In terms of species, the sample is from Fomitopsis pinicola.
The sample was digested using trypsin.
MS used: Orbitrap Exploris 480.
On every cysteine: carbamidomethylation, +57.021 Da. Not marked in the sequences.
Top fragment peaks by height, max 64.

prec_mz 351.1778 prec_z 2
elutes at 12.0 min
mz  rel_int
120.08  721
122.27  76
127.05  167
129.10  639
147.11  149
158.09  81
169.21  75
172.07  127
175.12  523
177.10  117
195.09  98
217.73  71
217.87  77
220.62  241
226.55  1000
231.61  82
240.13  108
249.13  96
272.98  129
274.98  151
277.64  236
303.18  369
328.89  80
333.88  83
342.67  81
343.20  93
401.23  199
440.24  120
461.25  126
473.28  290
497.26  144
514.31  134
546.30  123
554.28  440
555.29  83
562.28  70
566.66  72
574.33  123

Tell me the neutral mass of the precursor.
The m/z less the proton mass (1.00728), all multiplied by 2, is 700.341 Da.

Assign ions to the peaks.
ion	m/z
y1	175.12
y3	303.18
y4	440.24
y4^2	220.62
y5	497.26
y5^2	249.13
y6	554.28
y6^2	277.64
y1-NH3	158.09
a2	177.10
precursor-NH3^2	342.67
int. GH	195.09
F immonium	120.08

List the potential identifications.
1. FGGHGAR: high

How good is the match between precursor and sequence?
The m/z should be 351.1775 in theory, so the error is +0.8 ppm.

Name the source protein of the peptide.
Ribosomal protein S9 (DAEQUDRAFT_685111, A0A165T267, Daedalea quercina), residues 130 to 136 (shared; other genes: 1).